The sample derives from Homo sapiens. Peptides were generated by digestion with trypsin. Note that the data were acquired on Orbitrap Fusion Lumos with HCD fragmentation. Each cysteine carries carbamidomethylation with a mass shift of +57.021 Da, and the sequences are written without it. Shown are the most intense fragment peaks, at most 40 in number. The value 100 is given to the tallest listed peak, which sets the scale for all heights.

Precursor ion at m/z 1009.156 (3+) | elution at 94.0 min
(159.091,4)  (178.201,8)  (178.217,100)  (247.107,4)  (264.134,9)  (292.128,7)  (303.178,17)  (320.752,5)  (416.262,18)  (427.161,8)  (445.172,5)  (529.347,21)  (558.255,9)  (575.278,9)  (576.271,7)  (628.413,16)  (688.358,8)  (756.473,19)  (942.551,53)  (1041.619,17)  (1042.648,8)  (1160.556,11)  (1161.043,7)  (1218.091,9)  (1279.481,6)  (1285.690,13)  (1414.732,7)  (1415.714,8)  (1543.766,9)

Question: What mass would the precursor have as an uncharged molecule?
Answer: Take the m/z, subtract 1.00728, multiply what remains by 3, and you get 3024.446 Da.

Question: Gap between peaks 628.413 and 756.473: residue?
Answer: Peak-to-peak difference 128.060; matches glutamine (Q), residue mass 128.059.

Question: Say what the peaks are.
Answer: 303.178 y3 | 416.262 y4 | 529.347 y5 | 628.413 y6 | 756.473 y7 | 942.551 y8 | 1041.619 y9 | 1285.690 y11 | 1414.732 y12 | 1543.766 y13 | 1160.556 y19^2+ | 292.128 b2 | 575.278 b5-18 | 576.271 b5-17 | 264.134 a2 | 159.091 Imm-W

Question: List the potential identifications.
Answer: QYTSLLGK(+114.04)M(+15.99)NSEEEDEVWQVIIGAR
Confidence: 0.99

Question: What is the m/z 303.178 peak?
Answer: The peak at m/z 303.178 belongs to y3, i.e. the last 3 residues (GAR), charge 1+.

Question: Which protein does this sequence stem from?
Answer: Diablo IAP-binding mitochondrial protein (DIABLO, Q9NR28), residues 116 to 140.